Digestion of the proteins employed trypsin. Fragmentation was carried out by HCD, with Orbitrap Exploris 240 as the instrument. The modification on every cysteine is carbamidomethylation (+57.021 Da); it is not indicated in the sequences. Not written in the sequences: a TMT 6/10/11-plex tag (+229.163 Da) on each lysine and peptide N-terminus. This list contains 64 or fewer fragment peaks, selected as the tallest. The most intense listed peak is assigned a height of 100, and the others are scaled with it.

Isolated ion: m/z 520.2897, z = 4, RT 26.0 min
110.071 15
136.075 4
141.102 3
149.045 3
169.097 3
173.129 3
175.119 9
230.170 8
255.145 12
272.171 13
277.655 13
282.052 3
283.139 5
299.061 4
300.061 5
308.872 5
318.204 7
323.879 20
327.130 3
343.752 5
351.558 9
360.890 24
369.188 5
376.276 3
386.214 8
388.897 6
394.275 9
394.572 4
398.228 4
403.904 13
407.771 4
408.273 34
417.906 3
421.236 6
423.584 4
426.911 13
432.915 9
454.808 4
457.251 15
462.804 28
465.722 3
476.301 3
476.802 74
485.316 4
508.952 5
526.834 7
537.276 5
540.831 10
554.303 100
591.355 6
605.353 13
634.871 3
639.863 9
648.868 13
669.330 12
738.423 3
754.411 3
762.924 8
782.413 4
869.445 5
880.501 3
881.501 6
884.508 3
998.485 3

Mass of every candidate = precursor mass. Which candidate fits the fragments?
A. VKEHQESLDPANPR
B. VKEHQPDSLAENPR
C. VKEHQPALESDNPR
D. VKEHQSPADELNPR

VKEHQESLDPANPR, candidate A.

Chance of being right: 0.99
Fragment ions: 110.071 [imm. H] | 141.102 [internal-PA-CO] | 169.097 [internal-PA] | 175.119 [y1+] | 230.170 [cleaved tag] | 255.145 [y2-NH3+] | 272.171 [y2+] | 277.655 [y5++] | 283.139 [internal-PAN] | 318.204 [b4+++] | 343.752 [b2++] | 360.890 [b5+++] | 369.188 [y3-NH3+] | 386.214 [y3+] | 403.904 [b6+++] | 408.273 [b3++] | 432.915 [b7+++] | 457.251 [y4+] | 476.802 [b4++] | 508.952 [b9+++] | 537.276 [y5-NH3+] | 540.831 [b5++] | 554.303 [y5+] | 605.353 [b6++] | 639.863 [b7-H2O++] | 648.868 [b7++] | 669.330 [y6+] | 754.411 [b9-NH3++] | 762.924 [b9++] | 782.413 [y7+] | 869.445 [y8+] | 998.485 [y9+]